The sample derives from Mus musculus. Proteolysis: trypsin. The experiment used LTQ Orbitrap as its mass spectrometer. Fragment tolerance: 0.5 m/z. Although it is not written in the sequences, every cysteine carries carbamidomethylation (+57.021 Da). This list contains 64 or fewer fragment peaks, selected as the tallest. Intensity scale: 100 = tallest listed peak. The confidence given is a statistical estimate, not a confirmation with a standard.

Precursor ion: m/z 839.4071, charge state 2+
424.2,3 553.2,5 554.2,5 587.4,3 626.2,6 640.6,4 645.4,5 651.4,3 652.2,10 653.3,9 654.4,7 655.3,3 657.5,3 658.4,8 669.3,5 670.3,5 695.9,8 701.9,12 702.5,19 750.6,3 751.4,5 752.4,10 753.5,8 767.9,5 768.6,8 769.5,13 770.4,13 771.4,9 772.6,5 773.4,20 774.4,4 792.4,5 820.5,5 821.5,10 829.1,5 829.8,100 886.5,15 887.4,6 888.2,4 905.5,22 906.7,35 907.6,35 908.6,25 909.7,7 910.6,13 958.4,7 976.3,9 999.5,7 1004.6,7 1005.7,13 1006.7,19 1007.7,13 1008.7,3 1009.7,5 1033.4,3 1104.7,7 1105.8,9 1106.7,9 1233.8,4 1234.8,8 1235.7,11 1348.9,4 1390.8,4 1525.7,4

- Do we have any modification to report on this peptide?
  Yes, this peptide carries a heavy SILAC label on K14.

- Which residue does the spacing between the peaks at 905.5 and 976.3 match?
  Observed difference: 70.8. Matching residue: alanine (A). Residue mass: 71.0.

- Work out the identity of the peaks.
  645.4: y5
702.5: y6 +G
773.4: y7 +A
886.5: y8 +L
999.5: y9 +L
1390.8: y12 +CCA
695.9: y12++
792.4: b6
905.5: b7 +L
976.3: b8 +A
1033.4: b9 +G
1525.7: b13
958.4: b8-H2O
651.4: a5

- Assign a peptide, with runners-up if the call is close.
  WTCCALLAGSEYLK[Label:13C(6)]
Estimated confidence: very strong
Also possible: nothing close

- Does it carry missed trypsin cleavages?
  None present.